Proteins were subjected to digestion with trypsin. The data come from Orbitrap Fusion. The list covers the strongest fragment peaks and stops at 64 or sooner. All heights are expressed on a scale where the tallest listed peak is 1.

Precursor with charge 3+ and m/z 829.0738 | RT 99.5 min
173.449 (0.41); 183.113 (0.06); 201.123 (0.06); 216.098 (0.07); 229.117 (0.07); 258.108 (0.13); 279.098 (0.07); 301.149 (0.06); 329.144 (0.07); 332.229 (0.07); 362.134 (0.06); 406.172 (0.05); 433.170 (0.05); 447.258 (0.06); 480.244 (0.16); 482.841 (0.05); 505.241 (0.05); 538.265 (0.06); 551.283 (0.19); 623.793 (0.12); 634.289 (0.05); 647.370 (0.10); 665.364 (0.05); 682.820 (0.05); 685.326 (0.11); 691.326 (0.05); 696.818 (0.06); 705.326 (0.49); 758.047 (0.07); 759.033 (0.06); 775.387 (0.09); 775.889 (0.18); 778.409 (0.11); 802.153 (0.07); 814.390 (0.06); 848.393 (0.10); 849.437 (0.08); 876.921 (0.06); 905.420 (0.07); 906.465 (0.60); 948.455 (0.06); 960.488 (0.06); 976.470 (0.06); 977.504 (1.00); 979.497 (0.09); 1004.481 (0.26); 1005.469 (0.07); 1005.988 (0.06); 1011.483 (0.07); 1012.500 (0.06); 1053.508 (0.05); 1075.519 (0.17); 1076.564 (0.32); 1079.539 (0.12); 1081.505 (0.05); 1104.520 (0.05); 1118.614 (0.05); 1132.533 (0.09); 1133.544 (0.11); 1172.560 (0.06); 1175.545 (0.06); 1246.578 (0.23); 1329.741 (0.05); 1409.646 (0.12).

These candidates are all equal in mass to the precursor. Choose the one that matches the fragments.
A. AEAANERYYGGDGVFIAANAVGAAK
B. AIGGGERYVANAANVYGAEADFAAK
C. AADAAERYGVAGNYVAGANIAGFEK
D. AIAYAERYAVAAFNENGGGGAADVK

C - AADAAERYGVAGNYVAGANIAGFEK. A count of matched b and y ions gives 1 for A, 1 for B, 20 for C and 0 for D.

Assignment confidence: near certain
Ion assignments: 258.11 b(3) | 301.15 a(4) | 329.14 b(4) | 406.17 int(AGNY) | 480.24 y(4) | 538.27 b(11)^2 | 551.28 y(5) | 623.79 b(13)^2 | 685.33 b(7) | 696.82 b(14)-NH3^2 | 705.33 b(14)^2 | 778.41 y(7) | 848.39 b(8) | 849.44 y(8) | 905.42 b(9) | 906.47 y(9) | 960.49 y(10)-NH3 | 977.50 y(10) | 1004.48 b(10) | 1075.52 b(11) | 1076.56 y(11) | 1132.53 b(12) | 1133.54 b(12) 13C | 1246.58 b(13) | 1409.65 b(14)